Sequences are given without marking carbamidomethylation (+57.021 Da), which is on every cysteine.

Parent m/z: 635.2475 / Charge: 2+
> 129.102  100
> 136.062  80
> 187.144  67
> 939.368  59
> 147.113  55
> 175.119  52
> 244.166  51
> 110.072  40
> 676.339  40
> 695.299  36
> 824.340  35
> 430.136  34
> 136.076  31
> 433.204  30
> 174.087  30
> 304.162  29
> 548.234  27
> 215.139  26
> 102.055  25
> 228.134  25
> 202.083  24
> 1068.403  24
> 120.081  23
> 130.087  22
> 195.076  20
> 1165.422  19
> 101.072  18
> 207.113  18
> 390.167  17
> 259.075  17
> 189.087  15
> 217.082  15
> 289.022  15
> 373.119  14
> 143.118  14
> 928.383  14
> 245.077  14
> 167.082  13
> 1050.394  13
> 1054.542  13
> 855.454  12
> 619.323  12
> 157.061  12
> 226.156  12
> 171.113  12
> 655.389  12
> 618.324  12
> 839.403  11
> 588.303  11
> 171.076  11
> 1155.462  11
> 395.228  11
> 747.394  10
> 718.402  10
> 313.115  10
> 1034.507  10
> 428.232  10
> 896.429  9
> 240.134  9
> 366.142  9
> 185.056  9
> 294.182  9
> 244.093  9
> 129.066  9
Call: NSEDEFDEER
Est. probability: 99%
Calculated monoisotopic mass: 1268.4793 Da; Explained intensity: 29%; Protein: Signal recognition particle subunit SRP72 (DPMN_163156, A0A9D4IUX8); Residues: 136-145
Ion assignments:
- 175.119: y1
- 304.162: y2
- 433.204: y3
- 548.234: y4
- 695.299: y5
- 824.340: y6
- 939.368: y7
- 1068.403: y8
- 202.083: b2
- 1050.394: y8-H2O
- 185.056: b2-NH3
- 313.115: b3-H2O
- 174.087: a2
- 102.055: E immonium
- 120.081: F immonium

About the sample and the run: The sample analysed here came from Dreissena rostriformis bugensis. The sample: material: digestive gland. Protease for the digest: trypsin. Measured on Q Exactive HF-X.